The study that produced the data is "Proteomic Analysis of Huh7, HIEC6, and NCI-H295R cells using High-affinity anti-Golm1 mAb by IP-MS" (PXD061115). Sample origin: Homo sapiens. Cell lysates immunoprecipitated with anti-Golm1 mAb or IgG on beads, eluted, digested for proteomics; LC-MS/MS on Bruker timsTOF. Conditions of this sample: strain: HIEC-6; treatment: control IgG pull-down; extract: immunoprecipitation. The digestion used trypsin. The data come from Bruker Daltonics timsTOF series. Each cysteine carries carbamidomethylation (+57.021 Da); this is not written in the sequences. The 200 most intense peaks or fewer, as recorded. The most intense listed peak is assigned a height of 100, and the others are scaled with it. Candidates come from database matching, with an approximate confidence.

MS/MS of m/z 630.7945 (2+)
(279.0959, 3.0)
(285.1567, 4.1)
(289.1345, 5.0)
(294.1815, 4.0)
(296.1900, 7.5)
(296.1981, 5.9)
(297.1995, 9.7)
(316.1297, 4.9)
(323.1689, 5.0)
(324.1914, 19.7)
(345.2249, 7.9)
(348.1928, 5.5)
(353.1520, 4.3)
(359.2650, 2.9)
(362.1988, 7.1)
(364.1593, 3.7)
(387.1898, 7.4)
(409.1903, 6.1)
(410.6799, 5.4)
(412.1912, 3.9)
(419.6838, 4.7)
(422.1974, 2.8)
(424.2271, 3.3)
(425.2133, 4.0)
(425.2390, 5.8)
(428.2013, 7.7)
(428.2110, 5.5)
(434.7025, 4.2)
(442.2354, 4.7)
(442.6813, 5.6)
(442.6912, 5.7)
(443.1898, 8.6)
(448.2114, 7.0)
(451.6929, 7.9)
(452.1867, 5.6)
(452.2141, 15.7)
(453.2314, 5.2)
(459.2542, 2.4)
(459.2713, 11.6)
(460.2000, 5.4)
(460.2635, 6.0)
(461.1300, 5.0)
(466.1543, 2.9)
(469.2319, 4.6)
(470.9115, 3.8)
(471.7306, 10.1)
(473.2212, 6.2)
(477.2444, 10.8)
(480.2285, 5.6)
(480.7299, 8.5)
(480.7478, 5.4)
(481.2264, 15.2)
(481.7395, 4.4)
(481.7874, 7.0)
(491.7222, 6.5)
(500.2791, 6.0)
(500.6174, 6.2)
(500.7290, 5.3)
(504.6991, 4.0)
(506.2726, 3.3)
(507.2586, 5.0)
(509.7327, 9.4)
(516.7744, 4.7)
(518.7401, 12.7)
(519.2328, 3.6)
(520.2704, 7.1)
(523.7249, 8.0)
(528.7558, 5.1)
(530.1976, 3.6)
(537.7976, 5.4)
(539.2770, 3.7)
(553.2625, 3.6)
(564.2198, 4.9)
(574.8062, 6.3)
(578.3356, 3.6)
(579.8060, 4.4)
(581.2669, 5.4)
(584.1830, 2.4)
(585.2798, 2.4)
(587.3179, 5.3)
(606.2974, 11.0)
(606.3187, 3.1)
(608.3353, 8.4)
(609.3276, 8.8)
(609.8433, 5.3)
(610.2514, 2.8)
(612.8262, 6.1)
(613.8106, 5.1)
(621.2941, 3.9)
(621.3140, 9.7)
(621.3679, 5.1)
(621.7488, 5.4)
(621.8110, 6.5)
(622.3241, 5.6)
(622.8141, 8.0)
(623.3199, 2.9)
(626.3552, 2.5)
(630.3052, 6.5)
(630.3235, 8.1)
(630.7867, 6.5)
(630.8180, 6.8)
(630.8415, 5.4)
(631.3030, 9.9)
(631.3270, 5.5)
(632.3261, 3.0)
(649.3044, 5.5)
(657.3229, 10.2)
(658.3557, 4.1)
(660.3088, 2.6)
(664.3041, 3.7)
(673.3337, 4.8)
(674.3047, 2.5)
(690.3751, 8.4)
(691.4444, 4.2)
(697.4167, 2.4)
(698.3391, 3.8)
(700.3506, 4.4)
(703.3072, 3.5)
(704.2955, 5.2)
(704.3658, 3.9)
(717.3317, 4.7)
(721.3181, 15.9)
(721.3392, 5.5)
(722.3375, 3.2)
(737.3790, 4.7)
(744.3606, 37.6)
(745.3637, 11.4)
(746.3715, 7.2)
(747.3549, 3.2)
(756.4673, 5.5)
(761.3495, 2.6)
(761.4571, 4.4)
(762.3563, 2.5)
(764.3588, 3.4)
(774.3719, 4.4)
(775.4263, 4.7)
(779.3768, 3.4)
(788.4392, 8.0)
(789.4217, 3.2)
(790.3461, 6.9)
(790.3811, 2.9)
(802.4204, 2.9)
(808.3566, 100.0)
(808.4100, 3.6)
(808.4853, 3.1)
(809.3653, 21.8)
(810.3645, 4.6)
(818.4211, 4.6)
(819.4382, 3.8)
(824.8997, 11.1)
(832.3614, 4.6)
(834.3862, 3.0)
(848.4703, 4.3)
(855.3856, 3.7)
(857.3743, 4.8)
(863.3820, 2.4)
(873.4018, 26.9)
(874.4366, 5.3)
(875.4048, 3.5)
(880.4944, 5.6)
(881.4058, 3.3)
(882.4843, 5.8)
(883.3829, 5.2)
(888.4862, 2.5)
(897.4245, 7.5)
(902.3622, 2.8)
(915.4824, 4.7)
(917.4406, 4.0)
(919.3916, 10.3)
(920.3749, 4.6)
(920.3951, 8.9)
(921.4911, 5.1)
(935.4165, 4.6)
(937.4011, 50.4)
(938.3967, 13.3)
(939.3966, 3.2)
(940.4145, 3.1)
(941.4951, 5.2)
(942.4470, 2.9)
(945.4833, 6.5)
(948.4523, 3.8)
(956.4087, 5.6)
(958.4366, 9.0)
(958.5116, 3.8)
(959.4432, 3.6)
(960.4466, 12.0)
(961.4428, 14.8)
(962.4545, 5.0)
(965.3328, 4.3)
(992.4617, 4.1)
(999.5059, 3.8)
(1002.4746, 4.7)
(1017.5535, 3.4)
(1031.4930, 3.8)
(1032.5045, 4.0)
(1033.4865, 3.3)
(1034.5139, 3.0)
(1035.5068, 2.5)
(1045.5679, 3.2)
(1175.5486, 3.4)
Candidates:
* (pyro)-QLVESDM(ox)NGLR [almost certain]
Modified residues: cyclisation to pyroglutamate on the N-terminus and oxidation on M7 | Monoisotopic mass: 1259.5816 Da | Explained intensity: 32% | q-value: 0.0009 | Neutral mass: 1259.574 Da | Stretches of unproven order: Q1-L2, G9-R11
Ions assigned:
NGL internal: 285.1567
a3: 296.1981
b3: 324.1914
y3: 345.2249
a4: 425.2390
y4-NH3: 442.2354
b4: 453.2314
y4: 459.2713
y8-H2O++: 460.2000
y9-H2O++: 509.7327
y9++: 518.7401
y5: 606.2974
y6-H2O: 703.3072
y6-NH3: 704.2955
y6: 721.3392
y6 M+1: 722.3375
y7-CH4SO: 744.3606
y7-CH4SO M+1: 745.3637
y7-CH4SO M+2: 746.3715
y7-H2O: 790.3461
y7: 808.3566
y7 M+1: 809.3653
y7 M+2: 810.3645
y8-CH4SO: 873.4018
y8-H2O: 919.3916
y8-NH3: 920.3749
y8-H2O M+1: 920.3951
y8: 937.4011
y8 M+1: 938.3967
y8 M+2: 939.3966